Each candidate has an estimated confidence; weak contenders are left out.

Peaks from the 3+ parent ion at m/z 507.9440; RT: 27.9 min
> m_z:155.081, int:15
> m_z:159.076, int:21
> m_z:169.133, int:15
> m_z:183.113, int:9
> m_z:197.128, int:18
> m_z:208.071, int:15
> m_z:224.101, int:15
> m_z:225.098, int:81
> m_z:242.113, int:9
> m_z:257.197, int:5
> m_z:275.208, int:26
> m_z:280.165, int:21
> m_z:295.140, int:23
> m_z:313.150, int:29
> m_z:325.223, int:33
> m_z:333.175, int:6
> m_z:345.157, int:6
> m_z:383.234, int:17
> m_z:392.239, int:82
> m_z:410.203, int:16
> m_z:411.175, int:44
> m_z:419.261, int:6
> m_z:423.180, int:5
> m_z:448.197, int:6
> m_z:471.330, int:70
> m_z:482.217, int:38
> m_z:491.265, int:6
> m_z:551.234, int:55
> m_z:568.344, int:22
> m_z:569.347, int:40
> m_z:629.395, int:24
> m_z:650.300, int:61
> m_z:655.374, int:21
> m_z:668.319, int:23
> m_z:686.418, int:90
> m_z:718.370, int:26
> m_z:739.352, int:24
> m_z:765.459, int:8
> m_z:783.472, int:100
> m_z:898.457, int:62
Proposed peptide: SHWASVAPGSAPVKK
Confidence in the match: 99%
Mods: none; Elemental formula: C69H108N20O19; Monoisotopic mass: 1520.8100 Da; Precursor mass error: +0.1 ppm; Explained intensity: 78%; Backbone bonds with an ion: 9 of 14; Measured neutral mass: 1520.810 Da; Residues whose order the peaks leave open: S1-H2, S5-V6, S10-A11, P12-V13
Fragment assignments: internal PG (155.081); internal AS (159.076); internal PV-CO (169.133); internal PV (197.128); internal PGS-H2O (224.101); b2 (225.098); internal PGS (242.113); y2-H2O (257.197); y2 (275.208); internal APGS (313.150); internal PVK (325.223); internal WAS (345.157); y8-H2O^2 (383.234); y8^2 (392.239); internal PGSAP (410.203); b3 (411.175); y4 (471.330); b4 (482.217); b5-H2O (551.234); y6 (629.395); b6-H2O (650.300); b6 (668.319); y7 (686.418); b7 (739.352); y8-H2O (765.459); y8 (783.472)

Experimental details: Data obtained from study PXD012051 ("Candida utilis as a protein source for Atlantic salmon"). The analysed material came from Salmo salar. Experimental condition: material: blood plasma. The sample was digested using trypsin. Spectrometer: Q Exactive.